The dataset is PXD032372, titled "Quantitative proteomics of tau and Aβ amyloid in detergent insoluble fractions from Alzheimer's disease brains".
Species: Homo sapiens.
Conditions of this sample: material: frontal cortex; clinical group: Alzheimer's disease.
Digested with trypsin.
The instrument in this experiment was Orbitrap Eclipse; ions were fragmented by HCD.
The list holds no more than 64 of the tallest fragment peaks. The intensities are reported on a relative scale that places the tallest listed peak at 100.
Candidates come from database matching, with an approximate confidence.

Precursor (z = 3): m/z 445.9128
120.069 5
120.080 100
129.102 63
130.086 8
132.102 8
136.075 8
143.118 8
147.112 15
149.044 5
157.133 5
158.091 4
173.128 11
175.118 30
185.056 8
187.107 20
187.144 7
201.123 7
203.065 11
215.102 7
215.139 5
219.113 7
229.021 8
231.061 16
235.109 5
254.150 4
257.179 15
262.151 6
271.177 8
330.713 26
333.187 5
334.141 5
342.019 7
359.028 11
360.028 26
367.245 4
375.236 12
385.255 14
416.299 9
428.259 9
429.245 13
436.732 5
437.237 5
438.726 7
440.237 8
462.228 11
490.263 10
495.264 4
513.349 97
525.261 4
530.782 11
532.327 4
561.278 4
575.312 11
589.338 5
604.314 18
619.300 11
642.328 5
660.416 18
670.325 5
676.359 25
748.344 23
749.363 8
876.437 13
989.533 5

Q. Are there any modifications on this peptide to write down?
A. The answer is no.

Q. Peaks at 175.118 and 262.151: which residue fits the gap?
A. Peak-to-peak difference 87.033; matches serine (S), residue mass 87.032.

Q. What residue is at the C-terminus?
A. Arginine (R)

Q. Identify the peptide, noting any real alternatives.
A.
  KFALKEEDISR, secure

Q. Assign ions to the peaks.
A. 175.12 is y1, 262.15 is y2, 375.24 is y3, 490.26 is y4, 619.30 is y5, 748.34 is y6, 876.44 is y7, 438.73 is y7++, 989.53 is y8, 495.26 is y8++, 530.78 is y9++, 604.31 is y10++, 158.09 is y1-NH3, 440.24 is prec-NH3+++, 120.08 is imm. F
Looks chimeric with: DVTLEASR/2 at m/z 445.73, with 215.10 is b2, 333.19 is y3, 462.23 is y4, 575.31 is y5, 676.36 is y6